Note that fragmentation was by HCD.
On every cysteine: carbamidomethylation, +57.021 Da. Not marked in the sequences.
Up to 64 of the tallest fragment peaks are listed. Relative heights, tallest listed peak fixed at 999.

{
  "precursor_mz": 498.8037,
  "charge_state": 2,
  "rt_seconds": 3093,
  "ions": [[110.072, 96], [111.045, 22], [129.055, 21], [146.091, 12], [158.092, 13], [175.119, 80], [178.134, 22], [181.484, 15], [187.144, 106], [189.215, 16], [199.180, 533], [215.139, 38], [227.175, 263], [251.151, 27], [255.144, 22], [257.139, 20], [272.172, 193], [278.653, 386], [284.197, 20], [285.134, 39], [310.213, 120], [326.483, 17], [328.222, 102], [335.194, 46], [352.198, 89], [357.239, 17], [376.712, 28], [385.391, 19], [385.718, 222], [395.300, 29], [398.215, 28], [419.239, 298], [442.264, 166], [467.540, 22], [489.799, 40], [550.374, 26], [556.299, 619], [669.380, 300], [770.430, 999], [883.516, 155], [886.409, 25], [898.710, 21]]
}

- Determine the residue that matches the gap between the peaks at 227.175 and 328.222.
  Spacing 101.047 -> threonine (T), residue mass 101.048.

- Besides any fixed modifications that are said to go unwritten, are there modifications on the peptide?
  No modification to report.

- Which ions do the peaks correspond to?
  175.119 (y1), 272.172 (y2), 419.239 (y3), 556.299 (y4), 278.653 (y4^2), 669.380 (y5), 335.194 (y5^2), 770.430 (y6), 385.718 (y6^2), 883.516 (y7), 442.264 (y7^2), 227.175 (b2), 328.222 (b3), 158.092 (y1-17), 255.144 (y2-17), 376.712 (y6-18^2), 310.213 (b3-18), 199.180 (a2), 489.799 (precursor-18^2), 187.144 (LT-28 internal), 215.139 (LT internal), 251.151 (LH internal), 257.139 (HF-28 internal), 285.134 (HF internal), 352.198 (TLH internal), 398.215 (LHF internal), 110.072 (immonium H)

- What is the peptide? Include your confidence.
  LLTLHFPR - 99%

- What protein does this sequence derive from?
  DNA repair endonuclease XPF (ERCC4, Q92889), residues 790 to 797.